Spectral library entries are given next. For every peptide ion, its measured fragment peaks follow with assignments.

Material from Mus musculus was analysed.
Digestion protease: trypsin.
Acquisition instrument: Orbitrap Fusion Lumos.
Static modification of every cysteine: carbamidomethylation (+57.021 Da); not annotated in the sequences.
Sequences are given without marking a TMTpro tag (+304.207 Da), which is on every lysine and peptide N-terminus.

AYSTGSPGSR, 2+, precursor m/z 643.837
(110.071, 1)
(112.087, 1) <immonium R-NH3>
(136.075, 2) <immonium Y>
(155.081, 2)
(158.092, 2) <y1-NH3+>
(175.119, 8) <y1+>
(202.118, 1)
(230.170, 5)
(242.113, 2) <internal GSP>
(245.124, 1) <y2-NH3+>
(259.139, 2)
(302.145, 2) <y3-NH3+>
(305.214, 3) <intact tag>
(346.190, 1)
(348.256, 3) <a1+>
(356.193, 4)
(376.251, 6) <b1+>
(381.187, 2)
(399.198, 15) <y4-NH3+>
(416.225, 8) <y4+>
(451.319, 2)
(468.219, 1)
(486.230, 1) <y5-NH3+>
(503.256, 2) <y5+>
(539.314, 3) <b2+>
(548.299, 1)
(560.278, 3) <y6+>
(626.346, 3) <b3+>
(634.830, 1) <parent-H2O++>
(661.325, 2) <y7+>
(748.357, 3) <y8+>
(784.414, 4) <b5+>
(843.451, 3) <a6+>
(853.436, 2) <b6-H2O+>
(871.445, 4) <b6+>
(911.419, 5) <y9+>
(982.455, 2)
(1039.481, 2)
(1057.499, 4)
(1069.505, 1)
(1085.511, 6)
(1096.510, 2)
(1099.526, 2)
(1101.529, 2)
(1108.520, 1)
(1109.507, 2)
(1113.521, 17)
(1126.605, 1)
(1129.614, 2)
(1130.540, 100)
(1157.534, 5)
Estimated confidence: secure, 99%

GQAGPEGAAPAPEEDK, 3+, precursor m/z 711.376
(110.071, 4)
(136.075, 2)
(141.102, 3)
(155.081, 2)
(169.096, 3)
(173.149, 2)
(175.118, 4)
(199.107, 5)
(227.102, 10)
(230.169, 14)
(232.176, 3)
(281.168, 2)
(284.123, 8) <internal GPE>
(304.229, 2)
(305.213, 14) <intact tag>
(309.679, 4)
(323.223, 2)
(356.144, 2) <internal PEE>
(362.234, 2) <b1+>
(376.250, 2)
(388.287, 3)
(405.258, 2)
(406.261, 9)
(414.711, 6)
(433.254, 7)
(434.256, 25)
(451.319, 13) <y1+>
(461.244, 3) <y5++>
(490.293, 6) <b2+>
(516.289, 2)
(517.293, 6)
(534.321, 2)
(535.303, 6)
(561.330, 6) <b3+>
(562.350, 2)
(565.301, 3)
(566.345, 4) <y2+>
(577.305, 2)
(578.309, 5)
(581.291, 3)
(618.351, 29) <b4+>
(630.377, 2)
(647.385, 26)
(648.387, 100)
(676.355, 2)
(694.374, 2)
(695.386, 3) <y3+>
(696.650, 2)
(697.362, 3)
(824.430, 2) <y4+>
(844.445, 6) <b6+>
(857.407, 2)
(901.469, 2) <b7+>
(921.482, 8) <y5+>
(944.509, 2) <a8+>
(972.501, 4) <b8+>
(1043.542, 4) <b9+>
(1089.571, 5) <y7+>
(1248.643, 2)
(1262.661, 6)
(1262.814, 2)
(1265.668, 13)
(1266.813, 7)
(1422.933, 3)
Estimated confidence: secure, 99%